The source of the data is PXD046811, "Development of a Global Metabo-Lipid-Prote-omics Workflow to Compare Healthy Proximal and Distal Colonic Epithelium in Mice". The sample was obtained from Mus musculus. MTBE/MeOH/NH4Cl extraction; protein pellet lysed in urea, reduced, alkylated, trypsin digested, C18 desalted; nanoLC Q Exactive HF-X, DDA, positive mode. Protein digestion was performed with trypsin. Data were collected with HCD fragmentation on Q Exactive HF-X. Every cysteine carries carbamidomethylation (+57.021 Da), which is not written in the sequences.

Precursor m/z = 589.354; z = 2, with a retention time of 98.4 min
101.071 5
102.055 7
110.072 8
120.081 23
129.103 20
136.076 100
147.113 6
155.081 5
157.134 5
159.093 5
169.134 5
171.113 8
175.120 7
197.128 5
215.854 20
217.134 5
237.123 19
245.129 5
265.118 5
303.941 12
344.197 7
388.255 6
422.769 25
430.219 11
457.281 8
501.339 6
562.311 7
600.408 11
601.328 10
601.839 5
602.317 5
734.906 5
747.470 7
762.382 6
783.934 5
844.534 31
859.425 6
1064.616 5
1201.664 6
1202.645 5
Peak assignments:
y1 +K: 147.113
y4 +IAG: 388.255
y5 +I: 501.339
y6 +V: 600.408
y7 +F: 747.470
y8 +P: 844.534
y8(2+): 422.769
y10 +GY: 1064.616
b2 +LG: 171.113
y1-18: 129.103
int(PF-28): 217.134
int(PF): 245.129
int(PFV): 344.197
int(PFVI): 457.281
F immonium: 120.081
Y immonium: 136.076
First choice: LGYPFVIIAGK
Certainty: 99%
PTMs: none; Molecular formula: C59H92N12O13; Intensity explained: 61%; Backbone bonds with an ion: 8 of 10; From protein: Probable proline--tRNA ligase, mitochondrial (Pars2, Q8CFI5); Position in protein: 428-438; Species: Mus musculus; Residues the ladder does not order: I8-G10